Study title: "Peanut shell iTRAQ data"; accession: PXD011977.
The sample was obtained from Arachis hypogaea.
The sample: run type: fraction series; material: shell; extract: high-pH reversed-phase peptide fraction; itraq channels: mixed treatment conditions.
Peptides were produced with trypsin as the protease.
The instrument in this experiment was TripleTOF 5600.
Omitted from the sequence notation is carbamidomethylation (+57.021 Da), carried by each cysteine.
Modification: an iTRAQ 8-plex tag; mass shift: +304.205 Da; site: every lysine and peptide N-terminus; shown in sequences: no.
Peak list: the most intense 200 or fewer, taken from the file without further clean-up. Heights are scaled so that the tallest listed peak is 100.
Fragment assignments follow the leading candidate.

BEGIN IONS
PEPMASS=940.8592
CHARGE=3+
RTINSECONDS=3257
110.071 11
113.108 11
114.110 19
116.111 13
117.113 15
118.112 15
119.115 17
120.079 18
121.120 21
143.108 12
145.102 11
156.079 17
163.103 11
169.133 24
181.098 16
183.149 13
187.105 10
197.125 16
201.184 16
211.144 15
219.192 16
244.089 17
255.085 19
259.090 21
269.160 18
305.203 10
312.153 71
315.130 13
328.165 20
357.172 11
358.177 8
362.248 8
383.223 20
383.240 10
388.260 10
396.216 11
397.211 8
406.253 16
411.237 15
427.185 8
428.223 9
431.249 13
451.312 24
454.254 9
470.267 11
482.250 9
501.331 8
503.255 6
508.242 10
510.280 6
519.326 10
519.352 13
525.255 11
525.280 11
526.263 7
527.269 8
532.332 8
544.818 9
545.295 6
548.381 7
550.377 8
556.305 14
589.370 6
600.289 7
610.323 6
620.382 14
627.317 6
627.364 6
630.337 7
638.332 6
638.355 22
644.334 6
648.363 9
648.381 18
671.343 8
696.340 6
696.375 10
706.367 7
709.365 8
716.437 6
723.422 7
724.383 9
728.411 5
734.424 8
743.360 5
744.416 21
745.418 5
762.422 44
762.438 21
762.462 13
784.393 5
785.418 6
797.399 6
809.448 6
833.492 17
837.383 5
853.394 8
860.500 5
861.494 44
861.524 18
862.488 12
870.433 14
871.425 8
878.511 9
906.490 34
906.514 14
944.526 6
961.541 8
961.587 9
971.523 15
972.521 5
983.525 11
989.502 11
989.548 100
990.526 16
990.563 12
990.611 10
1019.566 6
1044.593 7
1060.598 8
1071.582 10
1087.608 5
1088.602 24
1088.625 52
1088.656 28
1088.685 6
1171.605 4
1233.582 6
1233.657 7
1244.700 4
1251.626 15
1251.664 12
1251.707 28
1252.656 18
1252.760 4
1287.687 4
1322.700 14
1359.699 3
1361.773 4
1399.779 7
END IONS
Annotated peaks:
156.08 → y1 +H
269.16 → y2 +L
696.38 → y6
809.45 → y7 +I
906.51 → y8 +P
1251.66 → y11 +PTF
1322.70 → y12 +A
406.25 → b1 +T
519.35 → b2 +L
648.38 → b3 +E
762.42 → b4 +N
861.49 → b5 +V
989.55 → b6 +Q
1088.63 → b7 +V
1399.78 → b10 +PVD
396.22 → y7-H2O^2
1233.66 → y11-H2O
971.52 → y18-H2O^2
501.33 → b2-H2O
744.42 → b4-H2O
1071.58 → b7-NH3
620.38 → a3
312.15 → internal PVD
315.13 → internal ANE
110.07 → imm. H
113.11 → tag reporter
114.11 → tag reporter
116.11 → tag reporter
117.11 → tag reporter
118.11 → tag reporter
119.12 → tag reporter
121.12 → tag reporter
745.42 → b4-H2O 13C
Call: TLENVQVPVDVAPTFPIANEILH, probability 99%
PTMs: only the fixed ones
Elemental formula: C122[13C]7H206N31[15N]O38
Theoretical neutral mass: 2819.5376 Da
Intensity explained: 37%
Bond coverage: 15 of 22
Species: Arachis hypogaea
Neutral mass: 2819.556 Da
Residues the ladder does not order: P8-D10, P13-F15, A18-I21